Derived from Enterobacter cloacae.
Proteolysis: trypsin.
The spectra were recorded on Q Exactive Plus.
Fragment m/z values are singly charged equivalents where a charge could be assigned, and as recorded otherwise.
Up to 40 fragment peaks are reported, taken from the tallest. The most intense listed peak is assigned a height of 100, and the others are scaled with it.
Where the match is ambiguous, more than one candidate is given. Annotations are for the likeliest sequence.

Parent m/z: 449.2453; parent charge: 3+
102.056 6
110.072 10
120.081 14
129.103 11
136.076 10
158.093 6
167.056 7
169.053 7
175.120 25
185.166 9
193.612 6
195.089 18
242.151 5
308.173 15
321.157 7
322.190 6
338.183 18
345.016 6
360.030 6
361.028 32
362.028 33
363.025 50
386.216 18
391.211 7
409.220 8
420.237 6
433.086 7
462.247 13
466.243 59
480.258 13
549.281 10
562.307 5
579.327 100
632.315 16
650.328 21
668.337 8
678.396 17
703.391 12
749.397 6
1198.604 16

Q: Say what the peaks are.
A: 175.120 y1 +R | 338.183 y2 +Y | 466.243 y3 +Q | 579.327 y4 +I | 678.396 y5 +V | 195.089 b2 +GH | 308.173 b3 +L | 409.220 b4 +T | 480.258 b5 +A | 668.337 b7 +ST | 158.093 y1-NH3 | 321.157 y2-NH3 | 391.211 b4-H2O | 462.247 b5-H2O | 549.281 b6-H2O | 650.328 b7-H2O | 749.397 b8-H2O | 242.151 int IQ | 110.072 immonium H | 136.076 immonium Y

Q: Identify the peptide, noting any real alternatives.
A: GHLTASTVIQYR 0.99

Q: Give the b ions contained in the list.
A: b2, b3, b4, b5 and b7.

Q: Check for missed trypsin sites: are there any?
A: None present.

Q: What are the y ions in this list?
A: y1, y2, y3, y4 and y5.